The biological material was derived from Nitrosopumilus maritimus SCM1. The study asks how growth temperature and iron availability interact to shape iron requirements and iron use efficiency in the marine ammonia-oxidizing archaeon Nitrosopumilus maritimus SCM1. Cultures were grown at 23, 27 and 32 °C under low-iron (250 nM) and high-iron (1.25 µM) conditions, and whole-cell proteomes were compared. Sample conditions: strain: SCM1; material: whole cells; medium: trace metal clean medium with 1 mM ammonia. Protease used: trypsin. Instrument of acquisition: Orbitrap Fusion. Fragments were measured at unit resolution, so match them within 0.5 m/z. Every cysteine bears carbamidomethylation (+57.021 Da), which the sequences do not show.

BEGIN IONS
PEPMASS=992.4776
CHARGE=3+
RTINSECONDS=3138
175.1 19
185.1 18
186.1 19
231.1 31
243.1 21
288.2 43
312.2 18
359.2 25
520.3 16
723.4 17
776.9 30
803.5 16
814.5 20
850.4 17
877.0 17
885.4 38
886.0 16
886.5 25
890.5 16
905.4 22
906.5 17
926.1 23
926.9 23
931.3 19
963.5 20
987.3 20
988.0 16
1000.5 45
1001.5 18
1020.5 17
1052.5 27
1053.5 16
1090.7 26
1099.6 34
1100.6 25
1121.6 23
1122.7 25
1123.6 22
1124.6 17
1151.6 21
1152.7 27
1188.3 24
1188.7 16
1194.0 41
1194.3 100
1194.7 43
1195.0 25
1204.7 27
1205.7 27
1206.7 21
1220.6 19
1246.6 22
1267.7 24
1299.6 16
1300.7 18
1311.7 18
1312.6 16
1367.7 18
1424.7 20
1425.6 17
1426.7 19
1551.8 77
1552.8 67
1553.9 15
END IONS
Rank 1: KNSMSDEIFVCIPSYNAESTIEEAIK
Est. probability: 99%
Mods: only the fixed ones
Calculated monoisotopic mass: 2974.3940 Da
Cleavages seen: 13 of 25
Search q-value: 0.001
Protein match: Glycosyl transferase family 2 (Nmar_0165, A9A1U0)
Residues: 10-35
Precursor neutral mass: 2974.411 Da
Order not shown by the fragments: K1-N2, S3-M4, S5-I8, P13-S14, A17-E18, T20-I21, E22-K26
Marked peaks: 231.1 = b_4++, 243.1 = b_2+, 312.2 = b_3-H2O+, 520.3 = a_5+, 803.5 = y_7+, 890.5 = y_8+, 905.4 = b_8+, 1052.5 = b_9+, 1053.5 = b_9+ M+1, 1090.7 = y_10+, 1151.6 = b_10+, 1194.3 = b_21++, 1204.7 = y_11+, 1205.7 = y_21-H2O++, 1311.7 = b_11+, 1312.6 = b_11+ M+1, 1367.7 = y_12+, 1424.7 = b_12+, 1425.6 = b_12+ M+1, 1551.8 = y_14+, 1552.8 = y_14+ M+1